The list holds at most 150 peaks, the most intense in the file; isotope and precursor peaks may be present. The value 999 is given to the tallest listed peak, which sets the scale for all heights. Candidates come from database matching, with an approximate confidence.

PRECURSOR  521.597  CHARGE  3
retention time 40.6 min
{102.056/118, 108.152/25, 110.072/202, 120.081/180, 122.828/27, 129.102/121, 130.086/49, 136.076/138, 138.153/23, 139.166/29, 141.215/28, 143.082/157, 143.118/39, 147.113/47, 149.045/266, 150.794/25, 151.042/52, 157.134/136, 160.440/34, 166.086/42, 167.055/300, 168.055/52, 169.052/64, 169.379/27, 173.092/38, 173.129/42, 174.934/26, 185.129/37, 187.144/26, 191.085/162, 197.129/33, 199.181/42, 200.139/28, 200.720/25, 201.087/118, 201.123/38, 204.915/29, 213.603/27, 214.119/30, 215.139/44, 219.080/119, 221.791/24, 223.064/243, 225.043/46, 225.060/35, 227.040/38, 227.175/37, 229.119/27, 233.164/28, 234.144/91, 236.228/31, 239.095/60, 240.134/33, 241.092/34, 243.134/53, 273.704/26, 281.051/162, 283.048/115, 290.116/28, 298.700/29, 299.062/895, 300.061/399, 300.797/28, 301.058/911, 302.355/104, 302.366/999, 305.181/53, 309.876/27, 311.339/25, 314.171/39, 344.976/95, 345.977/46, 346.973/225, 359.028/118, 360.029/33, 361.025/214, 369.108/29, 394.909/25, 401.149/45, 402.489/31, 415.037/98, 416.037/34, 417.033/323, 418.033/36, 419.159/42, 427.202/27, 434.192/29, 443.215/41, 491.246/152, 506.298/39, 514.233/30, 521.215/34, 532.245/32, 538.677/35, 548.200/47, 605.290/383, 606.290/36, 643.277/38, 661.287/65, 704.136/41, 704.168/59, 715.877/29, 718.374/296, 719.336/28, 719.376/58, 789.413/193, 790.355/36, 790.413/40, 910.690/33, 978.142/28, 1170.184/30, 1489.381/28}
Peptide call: SMAEIELAINDAASK
Confidence: 99%
Mods: none
Elemental formula: C65H111N17O25S
Calculated mass: 1561.7658 Da
Explained intensity: 20%
Measured neutral mass: 1561.769 Da
Termini: one end was not made by the enzyme
Fragment assignments: 102.056 (Imm-E), 129.102 (y1-H2O), 130.086 (y1-NH3), 147.113 (y1), 191.085 (a2), 219.080 (b2), 234.144 (y2), 290.116 (b3), 305.181 (y3), 401.149 (b4-H2O), 419.159 (b4), 491.246 (y5), 514.233 (b5-H2O), 532.245 (b5), 605.290 (y6), 606.290 (y6 isotope), 643.277 (b6-H2O), 661.287 (b6), 718.374 (y7), 719.376 (y7 isotope), 789.413 (y8), 790.413 (y8 isotope)

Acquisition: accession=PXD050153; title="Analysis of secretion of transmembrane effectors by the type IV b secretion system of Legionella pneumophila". Species of origin: Legionella pneumophila. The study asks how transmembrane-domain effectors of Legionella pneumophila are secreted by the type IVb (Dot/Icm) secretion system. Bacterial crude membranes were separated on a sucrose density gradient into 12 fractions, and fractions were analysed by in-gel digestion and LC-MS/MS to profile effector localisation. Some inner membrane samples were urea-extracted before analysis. enzyme=trypsin. Mass spectrometer: Q Exactive. Fragmentation method: HCD.